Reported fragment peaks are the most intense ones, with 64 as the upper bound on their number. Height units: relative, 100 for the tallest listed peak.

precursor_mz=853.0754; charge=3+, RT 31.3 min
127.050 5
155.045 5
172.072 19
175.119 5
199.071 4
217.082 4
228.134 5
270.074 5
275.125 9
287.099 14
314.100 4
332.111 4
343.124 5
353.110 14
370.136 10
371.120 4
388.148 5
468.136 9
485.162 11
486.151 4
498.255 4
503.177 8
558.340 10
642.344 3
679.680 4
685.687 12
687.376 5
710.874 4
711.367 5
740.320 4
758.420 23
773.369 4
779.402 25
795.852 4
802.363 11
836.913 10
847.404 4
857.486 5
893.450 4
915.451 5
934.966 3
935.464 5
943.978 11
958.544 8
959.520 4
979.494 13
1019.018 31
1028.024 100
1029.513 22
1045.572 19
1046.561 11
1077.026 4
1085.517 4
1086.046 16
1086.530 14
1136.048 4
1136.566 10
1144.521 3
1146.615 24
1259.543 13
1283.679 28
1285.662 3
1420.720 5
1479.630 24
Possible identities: {"GNDTDPATLDHHHTSTVAEGNVLR": 0.99}
Calculated mass: 2556.1953 Da | Mass error: +3.5 ppm | Matched intensity: 70% | Backbone bonds with an ion: 19 of 23 | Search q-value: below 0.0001 | Source protein: Oligopeptide ABC transporter, periplasmic oligopeptide-binding protein (BruAb2_0684, Q577U3) | Residues: 28-51 | Taxon: Brucella abortus | Measured neutral mass: 2556.204 Da | Residues whose order the peaks leave open: G1-N2, G20-L23
Assignments:
175.119	y1
558.340	y5
687.376	y6
758.420	y7
857.486	y8
958.544	y9
1045.572	y10
1146.615	y11
1283.679	y12
642.344	y12++
1420.720	y13
710.874	y13++
779.402	y14++
836.913	y15++
893.450	y16++
943.978	y17++
979.494	y18++
1028.024	y19++
1085.517	y20++
1136.048	y21++
172.072	b2
287.099	b3
388.148	b4
503.177	b5
934.966	y17-H2O++
935.464	y17-NH3++
1019.018	y19-H2O++
1077.026	y20-NH3++
155.045	b2-NH3
270.074	b3-NH3
370.136	b4-H2O
371.120	b4-NH3
485.162	b5-H2O
486.151	b5-NH3
847.404	precursor-NH3+++
199.071	internal DT-H2O
217.082	internal DT
275.125	internal HH
314.100	internal DTD-H2O
332.111	internal DTD
498.255	internal PATLD
Probable co-eluting peptide: VQGYDDNLMNSHGTR [z=2] - b2 228.134, y7 802.363, y8 915.451, y10 1144.521, y11 1259.543, y13 1479.630

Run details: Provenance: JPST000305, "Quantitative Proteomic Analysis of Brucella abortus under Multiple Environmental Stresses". Organism: Brucella abortus. Sample conditions: strain: 104-M; material: cells. Digestion: trypsin. The experiment used Q Exactive as its mass spectrometer.